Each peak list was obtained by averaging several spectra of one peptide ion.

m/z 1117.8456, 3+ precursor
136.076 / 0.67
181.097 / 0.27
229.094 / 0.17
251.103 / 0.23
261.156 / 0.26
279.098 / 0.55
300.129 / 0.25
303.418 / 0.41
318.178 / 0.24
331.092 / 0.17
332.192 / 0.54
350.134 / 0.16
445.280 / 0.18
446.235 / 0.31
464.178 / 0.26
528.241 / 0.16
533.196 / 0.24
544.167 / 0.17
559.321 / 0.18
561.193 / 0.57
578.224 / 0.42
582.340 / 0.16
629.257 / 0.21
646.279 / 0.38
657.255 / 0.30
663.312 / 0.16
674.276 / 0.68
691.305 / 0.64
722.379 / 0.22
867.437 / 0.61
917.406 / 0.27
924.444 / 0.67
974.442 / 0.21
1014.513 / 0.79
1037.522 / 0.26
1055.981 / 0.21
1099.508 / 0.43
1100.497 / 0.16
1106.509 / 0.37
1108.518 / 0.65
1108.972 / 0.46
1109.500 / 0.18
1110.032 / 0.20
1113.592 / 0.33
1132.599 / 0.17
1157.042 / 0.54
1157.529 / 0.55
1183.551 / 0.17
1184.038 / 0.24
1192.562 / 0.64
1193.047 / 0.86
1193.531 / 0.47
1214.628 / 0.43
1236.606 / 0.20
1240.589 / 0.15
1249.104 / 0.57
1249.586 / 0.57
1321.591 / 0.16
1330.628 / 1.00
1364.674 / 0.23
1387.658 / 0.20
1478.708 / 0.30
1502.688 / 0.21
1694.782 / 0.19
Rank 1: YDANNIYLATTYSETQNM(co2)TVFGNNHIANK (confidence 0.99)
Molecular formula: C145H215N39O51S; Monoisotopic mass: 3350.5150 Da; Bonds covered: 17 of 28
Fragment annotation: y(2)+ 261.156 | y(3)+ 332.192 | y(4)+ 445.280 | y(5)+ 582.340 | y(8)+ 867.437 | y(9)+ 1014.513 | y(10)+ 1113.592 | y(11)+ 1214.628 | y(20)++ 1157.529 | y(21)++ 1193.047 | y(22)++ 1249.586 | y(24)++ 1387.658 | b(2)+ 279.098 | b(3)+ 350.134 | b(4)+ 464.178 | b(5)+ 578.224 | b(6)+ 691.305 | b(11)+ 1240.589 | y(21)-H2O++ 1184.038 | b(5)-NH3+ 561.193 | b(6)-NH3+ 674.276 | a(2)+ 251.103 | a(6)+ 663.312 | NN internal 229.094 | ANN internal 300.129 | immonium Y 136.076 | y(21)++ iso1 1193.531

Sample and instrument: Organism of origin: Escherichia coli. Note that fragmentation was by HCD.